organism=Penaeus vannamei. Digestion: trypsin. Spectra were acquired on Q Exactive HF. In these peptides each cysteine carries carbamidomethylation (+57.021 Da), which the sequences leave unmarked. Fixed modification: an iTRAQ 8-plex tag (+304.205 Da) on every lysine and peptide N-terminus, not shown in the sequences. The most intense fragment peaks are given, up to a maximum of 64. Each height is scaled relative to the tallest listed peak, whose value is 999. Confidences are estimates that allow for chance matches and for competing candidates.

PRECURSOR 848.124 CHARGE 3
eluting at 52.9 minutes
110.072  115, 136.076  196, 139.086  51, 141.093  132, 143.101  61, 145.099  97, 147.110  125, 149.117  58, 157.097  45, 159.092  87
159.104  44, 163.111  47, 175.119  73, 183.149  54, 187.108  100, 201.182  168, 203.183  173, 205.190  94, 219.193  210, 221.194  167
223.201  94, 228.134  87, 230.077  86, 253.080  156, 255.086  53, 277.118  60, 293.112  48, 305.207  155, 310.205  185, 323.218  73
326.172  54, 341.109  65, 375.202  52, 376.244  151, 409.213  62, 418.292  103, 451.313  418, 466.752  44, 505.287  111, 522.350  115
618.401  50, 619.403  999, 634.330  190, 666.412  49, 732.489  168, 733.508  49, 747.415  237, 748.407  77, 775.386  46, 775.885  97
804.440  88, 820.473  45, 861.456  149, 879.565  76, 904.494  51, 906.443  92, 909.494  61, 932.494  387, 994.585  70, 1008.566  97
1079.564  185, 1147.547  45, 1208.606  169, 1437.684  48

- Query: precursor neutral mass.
  The expression (m/z − 1.00728) × 3 evaluates to 2541.350 Da.

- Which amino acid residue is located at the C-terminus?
  It is lysine (K).

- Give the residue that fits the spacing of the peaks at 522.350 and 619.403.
  For a gap of 97.053, the match is proline (P), with residue mass 97.053.

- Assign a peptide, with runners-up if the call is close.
  AEEIGGAFENNLNFLPAK
Confidence: secure, 99%

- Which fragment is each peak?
  internal-NL at 228.13, internal-FE at 277.12, y(3) 2+ at 310.21, internal-LNF at 375.20, b(1) at 376.24, y(1) at 451.31, b(2) at 505.29, y(2) at 522.35, y(3) at 619.40, b(3) at 634.33, y(4) at 732.49, b(4) at 747.42, b(5) at 804.44, b(6) at 861.46, y(5) at 879.57, a(7) at 904.49, b(7) at 932.49, b(8) at 1079.56, b(9) at 1208.61

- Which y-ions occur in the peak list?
  y1, y2, y3, y4 and y5.

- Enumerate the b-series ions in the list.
  b1, b2, b3, b4, b5, b6, b7, b8 and b9.

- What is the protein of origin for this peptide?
  Putative adenosine deaminase CECR1-like (C7M84_016425, A0A3R7MMM0), residues 72 to 89.